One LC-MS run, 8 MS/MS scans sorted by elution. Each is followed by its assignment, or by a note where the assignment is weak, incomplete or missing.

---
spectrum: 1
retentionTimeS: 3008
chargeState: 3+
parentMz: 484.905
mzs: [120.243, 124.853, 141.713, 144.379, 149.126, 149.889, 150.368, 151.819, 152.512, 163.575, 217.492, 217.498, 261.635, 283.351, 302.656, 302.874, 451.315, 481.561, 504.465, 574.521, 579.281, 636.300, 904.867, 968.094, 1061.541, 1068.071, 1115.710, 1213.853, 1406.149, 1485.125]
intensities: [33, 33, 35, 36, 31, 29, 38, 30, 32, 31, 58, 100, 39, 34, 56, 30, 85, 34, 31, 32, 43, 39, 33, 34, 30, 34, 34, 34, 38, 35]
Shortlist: {"(tmtpro)-C(cam)GGGQS(ph)AK(tmtpro)": "probable, 90%"}
Explained intensity: 14%
Backbone bonds with an ion: 3 of 7
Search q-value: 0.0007
Fragment ions:
  451.315 y1 +K(tmtpro)
  579.281 b3 +(tmtpro)-C(cam)GG
  636.300 b4 +G

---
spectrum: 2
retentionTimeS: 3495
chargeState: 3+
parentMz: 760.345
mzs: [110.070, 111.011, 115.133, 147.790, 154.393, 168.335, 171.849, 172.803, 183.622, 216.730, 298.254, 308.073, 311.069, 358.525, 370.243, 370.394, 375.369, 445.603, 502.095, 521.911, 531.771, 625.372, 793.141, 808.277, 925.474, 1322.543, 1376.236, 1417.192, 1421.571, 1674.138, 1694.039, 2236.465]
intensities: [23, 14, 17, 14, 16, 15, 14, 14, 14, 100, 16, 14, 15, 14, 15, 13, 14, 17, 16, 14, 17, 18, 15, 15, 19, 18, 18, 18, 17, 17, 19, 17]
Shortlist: {"(tmtpro)-M(ox)STDS(ph)PPTHGQDIHVTR": "unlikely, 20%", "(tmtpro)-M(ox)S(ph)TDSPPTHGQDIHVTR": "unlikely, 15%", "(tmtpro)-M(ox)ST(ph)DSPPTHGQDIHVTR": "unlikely, 15%"}
The peaks do not settle the modification site.
Fragment ions, taking the likeliest candidate:
  625.372 y5
  925.474 y8 +GQD
  531.771 y9++ +H
  110.070 H immonium

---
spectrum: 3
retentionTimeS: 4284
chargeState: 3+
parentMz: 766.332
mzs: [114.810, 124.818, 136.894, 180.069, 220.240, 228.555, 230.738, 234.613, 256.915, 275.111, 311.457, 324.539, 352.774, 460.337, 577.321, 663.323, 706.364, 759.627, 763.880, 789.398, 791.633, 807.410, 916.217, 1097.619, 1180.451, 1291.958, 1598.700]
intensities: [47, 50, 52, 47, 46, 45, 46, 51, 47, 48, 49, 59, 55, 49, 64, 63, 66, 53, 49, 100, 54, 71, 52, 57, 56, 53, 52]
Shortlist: {"(tmtpro)-ASNETLVSC(cam)SSSGS(ph)DQQR": "unlikely, 15%", "(tmtpro)-ASNETLVSC(cam)SS(ph)SGSDQQR": "unlikely, 15%", "(tmtpro)-ASNETLVSC(cam)SSS(ph)GSDQQR": "unlikely, 10%", "(tmtpro)-ASNETLVSC(cam)S(ph)SSGSDQQR": "unlikely, 10%"}
The peaks do not settle the modification site.
Fragment ions, taking the likeliest candidate:
  577.321 b3 +(tmtpro)-ASN
  706.364 b4 +E
  807.410 b5 +T
  1180.451 y11-H3PO4
  789.398 b5-H2O

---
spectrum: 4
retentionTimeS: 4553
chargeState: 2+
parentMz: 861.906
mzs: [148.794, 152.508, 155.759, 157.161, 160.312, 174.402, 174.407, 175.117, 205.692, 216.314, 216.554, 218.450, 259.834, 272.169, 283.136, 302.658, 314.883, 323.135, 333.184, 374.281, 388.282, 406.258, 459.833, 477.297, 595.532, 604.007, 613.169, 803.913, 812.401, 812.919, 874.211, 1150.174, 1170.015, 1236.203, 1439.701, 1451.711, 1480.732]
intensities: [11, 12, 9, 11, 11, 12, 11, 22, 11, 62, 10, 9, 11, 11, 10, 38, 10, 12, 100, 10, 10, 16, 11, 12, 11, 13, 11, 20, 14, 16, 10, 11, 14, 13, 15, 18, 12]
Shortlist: {"(tmtpro)-TAS(ph)GSSVTSLDGTR": "unlikely, 25%", "(tmtpro)-TASGS(ph)SVTSLDGTR": "unlikely, 25%", "(tmtpro)-TASGSS(ph)VTSLDGTR": "unlikely, 15%", "(tmtpro)-TASGSSVTS(ph)LDGTR": "unlikely, 10%"}
The peaks do not settle the modification site.
Fragment ions, taking the likeliest candidate:
  175.117 y1 +R
  333.184 y3 +GT
  406.258 b1 +(tmtpro)-T
  477.297 b2 +A
  812.919 p-H3PO4++

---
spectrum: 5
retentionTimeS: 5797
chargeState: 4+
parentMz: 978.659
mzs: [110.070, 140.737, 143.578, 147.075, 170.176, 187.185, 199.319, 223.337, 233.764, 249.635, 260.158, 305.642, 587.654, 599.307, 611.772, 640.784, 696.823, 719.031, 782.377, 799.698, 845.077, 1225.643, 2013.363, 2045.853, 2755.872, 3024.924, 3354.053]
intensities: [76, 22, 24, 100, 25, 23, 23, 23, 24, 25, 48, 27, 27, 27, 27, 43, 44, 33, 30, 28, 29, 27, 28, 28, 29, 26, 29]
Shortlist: {"(tmtpro)-TRDDGDEEGLLTHS(ph)EEELEHSQDTDADDGALQ": "unlikely, 20%", "(tmtpro)-TRDDGDEEGLLTHSEEELEHS(ph)QDTDADDGALQ": "unlikely, 20%", "(tmtpro)-TRDDGDEEGLLTHSEEELEHSQDT(ph)DADDGALQ": "unlikely, 10%", "(tmtpro)-TRDDGDEEGLLT(ph)HSEEELEHSQDTDADDGALQ": "unlikely, 10%"}
The peaks do not settle the modification site.
Fragment ions, taking the likeliest candidate:
  147.075 y1 +Q
  260.158 y2 +L
  611.772 b8++
  696.823 b10++ +GL
  110.070 H immonium

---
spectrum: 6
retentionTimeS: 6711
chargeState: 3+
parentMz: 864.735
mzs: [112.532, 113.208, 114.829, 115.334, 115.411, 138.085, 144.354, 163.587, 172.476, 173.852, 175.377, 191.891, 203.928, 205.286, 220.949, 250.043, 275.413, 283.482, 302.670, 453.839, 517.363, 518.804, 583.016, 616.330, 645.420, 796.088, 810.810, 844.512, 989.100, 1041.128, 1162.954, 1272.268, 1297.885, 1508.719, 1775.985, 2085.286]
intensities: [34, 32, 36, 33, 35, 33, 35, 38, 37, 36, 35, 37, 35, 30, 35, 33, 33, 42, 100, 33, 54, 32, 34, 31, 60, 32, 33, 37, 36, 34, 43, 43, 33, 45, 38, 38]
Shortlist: {"(tmtpro)-VLQAQGSSDPEEESVLY(ph)SNR": "unlikely, 35%", "(tmtpro)-VLQAQGSSDPEEES(ph)VLYSNR": "unlikely, 10%", "(tmtpro)-VLQAQGSSDPEEESVLYS(ph)NR": "unlikely, 5%"}
The peaks do not settle the modification site.
Fragment ions, taking the likeliest candidate:
  517.363 b2 +(tmtpro)-VL
  645.420 b3 +Q
  844.512 b5 +AQ

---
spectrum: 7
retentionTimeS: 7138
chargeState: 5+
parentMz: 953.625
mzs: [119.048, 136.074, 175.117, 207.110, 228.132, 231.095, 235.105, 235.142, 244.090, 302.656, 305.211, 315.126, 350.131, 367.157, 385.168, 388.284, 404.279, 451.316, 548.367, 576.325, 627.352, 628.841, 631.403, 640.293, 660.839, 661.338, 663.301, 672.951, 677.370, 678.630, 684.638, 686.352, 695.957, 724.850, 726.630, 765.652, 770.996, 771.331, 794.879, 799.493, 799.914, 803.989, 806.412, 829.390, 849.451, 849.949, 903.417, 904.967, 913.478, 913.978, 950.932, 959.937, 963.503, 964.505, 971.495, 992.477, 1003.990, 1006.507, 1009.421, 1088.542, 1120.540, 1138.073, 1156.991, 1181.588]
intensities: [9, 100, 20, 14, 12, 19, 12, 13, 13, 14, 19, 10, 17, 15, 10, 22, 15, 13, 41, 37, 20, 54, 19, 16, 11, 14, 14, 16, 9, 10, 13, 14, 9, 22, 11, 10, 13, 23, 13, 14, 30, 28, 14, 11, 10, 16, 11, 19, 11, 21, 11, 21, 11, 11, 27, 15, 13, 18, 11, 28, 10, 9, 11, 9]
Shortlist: {"(tmtpro)-VGDTEGEYHRAS(ph)SENC(cam)YSVYADQVNIDYLM(ox)NRPQNLR": "possible, 50%", "(tmtpro)-VGDTEGEYHRASS(ph)ENC(cam)YSVYADQVNIDYLM(ox)NRPQNLR": "unlikely, 15%", "(tmtpro)-VGDTEGEYHRASSENC(cam)YS(ph)VYADQVNIDYLM(ox)NRPQNLR": "unlikely, 10%", "(tmtpro)-VGDTEGEYHRASSENC(cam)Y(ph)SVYADQVNIDYLM(ox)NRPQNLR": "unlikely, 5%"}
The peaks do not settle the modification site.
Fragment ions, taking the likeliest candidate:
  175.117 y1 +R
  627.352 y5
  660.839 y10++
  404.279 b1 +(tmtpro)-V
  576.325 b3 +GD
  677.370 b4 +T
  806.412 b5 +E
  992.477 b7 +GE
  724.850 b10++ +YHR
  672.951 b15+++
  628.841 y10-CH4SO++
  794.879 b12-H3PO4++
  959.937 b15-H3PO4++
  315.126 internal ADQ
  350.131 internal GEY
  136.074 Y immonium
  305.211 intact tag
  661.338 y10++ isotope

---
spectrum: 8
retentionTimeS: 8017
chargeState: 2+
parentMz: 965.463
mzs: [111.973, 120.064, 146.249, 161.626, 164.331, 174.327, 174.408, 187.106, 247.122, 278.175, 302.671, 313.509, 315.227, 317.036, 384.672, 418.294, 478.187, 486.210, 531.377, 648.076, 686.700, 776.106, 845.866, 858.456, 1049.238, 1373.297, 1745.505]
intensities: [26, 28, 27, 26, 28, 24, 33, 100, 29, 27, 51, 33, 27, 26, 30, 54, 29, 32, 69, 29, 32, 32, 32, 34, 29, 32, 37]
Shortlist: {"(tmtpro)-LIIES(ph)PSNTSSTEPA": "unlikely, 35%", "(tmtpro)-LIIESPSNTSS(ph)TEPA": "unlikely, 5%", "(tmtpro)-LIIESPSNTS(ph)STEPA": "unlikely, 5%"}
The peaks do not settle the modification site.
Fragment ions, taking the likeliest candidate:
  187.106 y2 +PA
  418.294 b1 +(tmtpro)-L
  531.377 b2 +I
  486.210 y5-H2O

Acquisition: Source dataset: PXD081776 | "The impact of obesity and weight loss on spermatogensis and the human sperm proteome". This one is from Homo sapiens. The digesting enzyme was trypsin. Which instrument and fragmentation? Q Exactive and HCD.